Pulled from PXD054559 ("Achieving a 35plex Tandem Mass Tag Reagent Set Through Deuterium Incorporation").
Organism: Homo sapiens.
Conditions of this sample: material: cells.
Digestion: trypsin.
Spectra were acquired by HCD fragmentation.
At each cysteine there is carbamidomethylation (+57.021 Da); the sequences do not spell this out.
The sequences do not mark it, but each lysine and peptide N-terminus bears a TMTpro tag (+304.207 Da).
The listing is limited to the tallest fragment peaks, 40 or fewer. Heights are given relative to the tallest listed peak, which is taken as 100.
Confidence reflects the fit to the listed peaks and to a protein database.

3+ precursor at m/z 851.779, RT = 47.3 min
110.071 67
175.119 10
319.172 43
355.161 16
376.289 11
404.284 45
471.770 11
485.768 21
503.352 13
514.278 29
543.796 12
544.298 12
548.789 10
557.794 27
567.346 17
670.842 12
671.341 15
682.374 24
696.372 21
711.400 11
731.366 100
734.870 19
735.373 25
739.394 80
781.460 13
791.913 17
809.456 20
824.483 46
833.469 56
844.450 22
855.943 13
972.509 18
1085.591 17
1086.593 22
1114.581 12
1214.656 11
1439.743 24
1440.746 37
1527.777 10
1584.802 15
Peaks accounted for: y1 +R = 175.119, y3 +SG = 319.172, y7 = 731.366, y8 +I = 844.450, y9 +Q = 972.509, y10 +L = 1085.591, y13 +PEQ = 1439.743, b1 +V = 404.284, b2 +V = 503.352, b5 +NTD = 833.469, b6++ +H = 485.768, b7++ +G = 514.278, b8 +S = 1114.581, b8++ = 557.794, b10++ +PE = 670.842, b11++ +Q = 734.870, b8-H2O++ = 548.789, a1 = 376.289, int PEQ = 355.161, Imm-H = 110.071, b10++ iso1 = 671.341, b11++ iso1 = 735.373, y10 iso1 = 1086.593, y13 iso1 = 1440.746
Likeliest peptide: VVNTDHGSPEQLQIPVTDSGR
Probability: 0.99
Next best: none
PTMs: only the fixed ones | Chemical formula: C102[13C]7H178N30[15N]2O38 | Explained intensity: 67% | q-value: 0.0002 | Source protein: Splicing regulator SDE2 (SDE2, Q6IQ49) | Observed mass: 2552.315 Da